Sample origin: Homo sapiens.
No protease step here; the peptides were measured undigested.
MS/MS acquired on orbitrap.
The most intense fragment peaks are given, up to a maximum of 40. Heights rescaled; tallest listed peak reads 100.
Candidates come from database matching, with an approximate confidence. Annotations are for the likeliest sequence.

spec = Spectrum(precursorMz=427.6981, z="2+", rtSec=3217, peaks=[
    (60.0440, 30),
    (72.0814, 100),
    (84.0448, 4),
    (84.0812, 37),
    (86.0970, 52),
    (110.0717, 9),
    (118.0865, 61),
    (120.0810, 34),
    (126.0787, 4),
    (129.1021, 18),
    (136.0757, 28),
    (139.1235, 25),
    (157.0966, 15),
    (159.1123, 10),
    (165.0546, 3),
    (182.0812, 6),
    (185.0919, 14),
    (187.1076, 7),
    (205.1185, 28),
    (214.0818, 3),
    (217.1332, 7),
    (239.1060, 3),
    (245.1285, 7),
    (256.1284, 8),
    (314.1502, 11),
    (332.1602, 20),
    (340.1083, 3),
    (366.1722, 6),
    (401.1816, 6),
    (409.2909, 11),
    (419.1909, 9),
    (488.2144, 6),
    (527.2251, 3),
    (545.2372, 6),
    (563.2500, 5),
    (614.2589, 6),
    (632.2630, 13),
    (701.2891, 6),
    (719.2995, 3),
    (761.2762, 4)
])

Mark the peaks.
118.0865 y1
205.1185 y2
185.0919 b2
332.1602 b3
419.1909 b4
563.2500 b6
187.1076 y2-18
314.1502 b3-18
401.1816 b4-18
488.2144 b5-18
545.2372 b6-18
632.2630 b7-18
719.2995 b8-18
60.0440 a1
157.0966 a2
217.1332 internal PF-28
245.1285 internal PF
72.0814 imm V
120.0810 imm F

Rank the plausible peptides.
SPFSSGSSV
Match probability: 99%